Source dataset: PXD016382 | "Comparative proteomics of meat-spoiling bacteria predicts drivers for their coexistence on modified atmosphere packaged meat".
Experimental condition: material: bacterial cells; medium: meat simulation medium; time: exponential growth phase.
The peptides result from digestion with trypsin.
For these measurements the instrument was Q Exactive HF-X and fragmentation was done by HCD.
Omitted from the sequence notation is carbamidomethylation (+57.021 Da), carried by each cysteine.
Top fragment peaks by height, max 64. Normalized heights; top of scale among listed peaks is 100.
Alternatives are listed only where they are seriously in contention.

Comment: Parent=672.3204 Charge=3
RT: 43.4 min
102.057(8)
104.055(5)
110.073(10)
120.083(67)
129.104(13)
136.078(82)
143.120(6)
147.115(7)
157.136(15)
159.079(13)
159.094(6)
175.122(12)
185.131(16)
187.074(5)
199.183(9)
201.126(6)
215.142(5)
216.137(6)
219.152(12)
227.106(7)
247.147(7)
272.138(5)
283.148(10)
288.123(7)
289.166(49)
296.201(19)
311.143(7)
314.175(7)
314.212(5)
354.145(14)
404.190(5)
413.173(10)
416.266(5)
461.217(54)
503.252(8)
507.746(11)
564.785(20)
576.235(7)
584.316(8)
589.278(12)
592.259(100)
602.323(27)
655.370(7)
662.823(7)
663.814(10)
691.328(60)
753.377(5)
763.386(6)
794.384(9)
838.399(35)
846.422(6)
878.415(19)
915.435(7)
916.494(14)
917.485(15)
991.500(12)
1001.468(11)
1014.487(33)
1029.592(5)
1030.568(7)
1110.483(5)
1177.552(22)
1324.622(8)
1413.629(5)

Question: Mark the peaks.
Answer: 592.259 is y5, 136.078 is imm Y, 120.083 is imm F, 691.328 is y6, 461.217 is y4, 289.166 is y2, 838.399 is y7, 1014.487 is b10, 602.323 is b6, 1177.552 is b11, 159.079 is b2, 175.122 is y1, 589.278 is b11^2+, 219.152 is int. FV-CO, 1001.468 is y8, 507.746 is b10^2+, 283.148 is int. YF-CO, 413.173 is int. PEGE, 1324.622 is b12, 584.316 is b6-H2O, 102.057 is imm E, 503.252 is b5, 311.143 is int. YF, 288.123 is b3, 247.147 is int. FV, 227.106 is int. PE, 576.235 is int. PEGEY, 216.137 is int. SK, 187.074 is int. GE, 272.138 is y2-NH3, 1413.629 is y12, 104.055 is imm M, 404.190 is y3

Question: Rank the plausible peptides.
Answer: {"TGESKVPEGEYFVMGDNR": "99%"}

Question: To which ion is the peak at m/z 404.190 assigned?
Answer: Peak at m/z 404.190, assigned y3: the last 3 residues (DNR), charge 1+.

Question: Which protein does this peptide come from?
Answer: Signal peptidase I (lepB, A0AAW9JVG0, Carnobacterium maltaromaticum), residues 165 to 182.